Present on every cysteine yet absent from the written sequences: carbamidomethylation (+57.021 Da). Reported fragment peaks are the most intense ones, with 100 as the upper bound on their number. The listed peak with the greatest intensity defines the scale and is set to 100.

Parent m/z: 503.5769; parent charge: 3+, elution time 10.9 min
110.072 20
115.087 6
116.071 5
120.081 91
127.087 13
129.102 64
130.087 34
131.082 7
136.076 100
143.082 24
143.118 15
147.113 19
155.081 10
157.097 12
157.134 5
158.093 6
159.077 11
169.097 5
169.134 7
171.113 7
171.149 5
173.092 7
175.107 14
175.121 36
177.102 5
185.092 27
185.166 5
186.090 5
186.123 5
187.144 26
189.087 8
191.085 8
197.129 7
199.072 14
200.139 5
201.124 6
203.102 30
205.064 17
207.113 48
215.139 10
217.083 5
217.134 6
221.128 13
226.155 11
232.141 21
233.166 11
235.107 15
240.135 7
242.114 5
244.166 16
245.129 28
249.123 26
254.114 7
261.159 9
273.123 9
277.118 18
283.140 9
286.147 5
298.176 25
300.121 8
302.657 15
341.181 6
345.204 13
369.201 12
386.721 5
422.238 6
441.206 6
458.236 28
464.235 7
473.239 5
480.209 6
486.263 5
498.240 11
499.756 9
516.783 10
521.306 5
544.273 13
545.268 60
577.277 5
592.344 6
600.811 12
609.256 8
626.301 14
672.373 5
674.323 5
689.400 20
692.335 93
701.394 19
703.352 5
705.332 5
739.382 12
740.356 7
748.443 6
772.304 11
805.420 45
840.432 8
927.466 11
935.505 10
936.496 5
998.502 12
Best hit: AYFEASTLQEHGR
Chance of being right: 99%
PTMs: none
Theoretical neutral mass: 1507.7056 Da
Error: +2.2 ppm
Explained intensity: 28%
Bond coverage: 10 of 12
Protein match: S-methyl-5-thioribose kinase (LOC100837535, I1J366)
Residues: 87-99
Organism: Brachypodium distachyon
Observed mass: 1507.709 Da
Order not fixed by the main ion series: A1-Y2, F3-E4
Explained peaks: 175.121 [y1]; 232.141 [y2]; 369.201 [y3]; 498.240 [y4]; 626.301 [y5]; 739.382 [y6]; 840.432 [y7]; 927.466 [y8]; 464.235 [y8^2]; 998.502 [y9]; 499.756 [y9^2]; 235.107 [b2]; 158.093 [y1-17]; 207.113 [a2]; 110.072 [imm. H]; 120.081 [imm. F]; 136.076 [imm. Y]

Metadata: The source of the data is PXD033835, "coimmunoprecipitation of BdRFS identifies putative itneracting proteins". Sample origin: Brachypodium distachyon. Conditions of this sample: material: leaf; health: healthy; extract: co-immunoprecipitation eluate, in-gel trypsin digest. Proteolytic enzyme: trypsin. Data were collected with HCD fragmentation on Q Exactive HF.